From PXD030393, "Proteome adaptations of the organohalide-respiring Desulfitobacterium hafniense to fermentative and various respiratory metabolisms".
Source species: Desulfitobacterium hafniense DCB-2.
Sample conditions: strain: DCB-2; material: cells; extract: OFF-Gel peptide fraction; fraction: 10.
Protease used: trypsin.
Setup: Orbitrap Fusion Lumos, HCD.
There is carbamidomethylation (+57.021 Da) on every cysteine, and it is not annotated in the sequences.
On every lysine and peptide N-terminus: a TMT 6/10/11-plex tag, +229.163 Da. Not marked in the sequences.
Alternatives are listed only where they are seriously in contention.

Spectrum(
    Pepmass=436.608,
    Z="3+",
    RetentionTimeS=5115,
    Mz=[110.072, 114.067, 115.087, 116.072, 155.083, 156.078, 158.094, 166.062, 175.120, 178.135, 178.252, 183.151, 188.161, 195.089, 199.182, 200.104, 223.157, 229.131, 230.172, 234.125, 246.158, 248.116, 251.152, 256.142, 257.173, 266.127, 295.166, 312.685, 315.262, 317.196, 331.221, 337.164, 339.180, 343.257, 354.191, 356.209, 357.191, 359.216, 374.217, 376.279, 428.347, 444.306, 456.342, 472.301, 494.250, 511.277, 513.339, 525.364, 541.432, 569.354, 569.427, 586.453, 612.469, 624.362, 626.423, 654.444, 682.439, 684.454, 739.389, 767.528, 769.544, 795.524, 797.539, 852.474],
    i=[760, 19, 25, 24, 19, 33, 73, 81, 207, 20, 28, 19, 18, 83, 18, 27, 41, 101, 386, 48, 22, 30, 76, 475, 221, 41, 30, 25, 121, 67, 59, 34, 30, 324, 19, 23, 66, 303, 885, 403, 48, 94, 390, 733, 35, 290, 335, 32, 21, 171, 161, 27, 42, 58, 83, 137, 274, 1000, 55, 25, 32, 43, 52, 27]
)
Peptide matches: {"LLLDIHGAAR": "high"}
Mods: only the fixed ones
Chemical formula: C56[13C]4H103N16[15N]O15
Theoretical neutral mass: 1306.7924 Da
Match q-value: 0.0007
Protein: Uncharacterized protein (Dhaf_0865, B8FX42)
Protein positions: 125-134
Measured neutral mass: 1306.802 Da
Stretches of unproven order: none
Identified fragments: b4 684.454, y4 374.217, imm. H 110.072, y5^2 256.142, b2 456.342, intact tag 230.172, b1 343.257, y5 511.277, y1 175.120, b3 569.427, a1 315.262, y2-17 229.131, int HG 195.089, int IH 251.152, y1-17 158.094, y3 317.196, y4-17 357.191, y6 624.362, y7 739.389, b5 797.539, a2 428.347, int HGA 266.127, int IH-28 223.157, y5-17 494.250, int HGAA 337.164, a5 769.544, y8 852.474, int GAA 200.104, y6^2 312.685, y4-18 356.209, y2 246.158, a3 541.432
Probable second peptide in the scan: ELPLLHK [z=3] - y1 376.279, b2 472.301, y2 513.339, b3 569.354, y3 626.423, b4 682.439, b5 795.524